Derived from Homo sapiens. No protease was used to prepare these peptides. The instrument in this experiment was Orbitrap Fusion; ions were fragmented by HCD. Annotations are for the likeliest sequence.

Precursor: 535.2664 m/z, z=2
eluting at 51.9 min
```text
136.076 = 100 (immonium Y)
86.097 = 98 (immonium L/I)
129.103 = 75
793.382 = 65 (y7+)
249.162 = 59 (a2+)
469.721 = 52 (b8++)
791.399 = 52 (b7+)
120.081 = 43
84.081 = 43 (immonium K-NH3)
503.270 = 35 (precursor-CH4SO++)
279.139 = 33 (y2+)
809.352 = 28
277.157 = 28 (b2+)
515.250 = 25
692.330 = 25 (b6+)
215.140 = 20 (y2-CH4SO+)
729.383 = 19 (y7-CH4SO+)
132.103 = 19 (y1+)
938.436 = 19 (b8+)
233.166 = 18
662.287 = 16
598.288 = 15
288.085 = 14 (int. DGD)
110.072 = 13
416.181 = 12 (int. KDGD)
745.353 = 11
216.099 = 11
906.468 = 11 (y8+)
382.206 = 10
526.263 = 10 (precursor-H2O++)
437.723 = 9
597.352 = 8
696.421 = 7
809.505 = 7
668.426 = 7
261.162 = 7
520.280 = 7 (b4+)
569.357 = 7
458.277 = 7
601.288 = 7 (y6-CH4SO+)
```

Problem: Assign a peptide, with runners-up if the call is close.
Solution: YLKDGDVM[Oxidation]L
P(correct): 99%